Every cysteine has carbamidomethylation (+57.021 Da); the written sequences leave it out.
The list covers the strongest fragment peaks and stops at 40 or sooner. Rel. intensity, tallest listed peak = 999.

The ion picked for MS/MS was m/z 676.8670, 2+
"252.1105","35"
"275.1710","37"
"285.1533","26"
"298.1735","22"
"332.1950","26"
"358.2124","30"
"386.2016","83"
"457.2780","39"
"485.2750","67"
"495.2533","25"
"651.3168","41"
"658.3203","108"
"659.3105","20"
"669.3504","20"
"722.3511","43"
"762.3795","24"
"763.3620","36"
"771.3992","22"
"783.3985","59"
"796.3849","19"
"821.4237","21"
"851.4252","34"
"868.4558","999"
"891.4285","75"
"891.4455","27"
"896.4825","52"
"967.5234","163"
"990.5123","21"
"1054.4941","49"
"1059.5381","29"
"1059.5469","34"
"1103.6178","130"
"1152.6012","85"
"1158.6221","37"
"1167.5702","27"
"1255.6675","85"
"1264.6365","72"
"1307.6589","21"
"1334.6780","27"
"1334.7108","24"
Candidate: SLGQVPIYYNAK
Estimated confidence: 0.99
Competing matches: none
Modified residues: none
Chemical formula: C63H97N15O18
Monoisotopic mass: 1351.7136 Da
Precursor mass error: +4.3 ppm
Matched intensity: 63%
Bonds covered: 7 of 11
Neutral mass: 1351.719 Da
Order taken from the database: S1-L2, G3-Q4, N10-K12
Peak labels:
  332.1950 y3 +NAK
  495.2533 y4 +Y
  658.3203 y5 +Y
  771.3992 y6 +I
  868.4558 y7 +P
  967.5234 y8 +V
  1152.6012 y10 +GQ
  386.2016 b4
  485.2750 b5 +V
  851.4252 y7-NH3
  457.2780 a5
  285.1533 int(GQV)
  651.3168 int(PIYYN)
  722.3511 int(PIYYNA)

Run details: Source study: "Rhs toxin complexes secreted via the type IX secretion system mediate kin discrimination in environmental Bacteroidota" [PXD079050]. The sample was sourced from Chryseobacterium nematophagum. Recorded for this sample: material: culture supernatant (secreted proteins); genotype: wild type; time: overnight culture; extract: TCA precipitation. The protein sample was treated with trypsin for digestion. Spectrometer: timsTOF HT.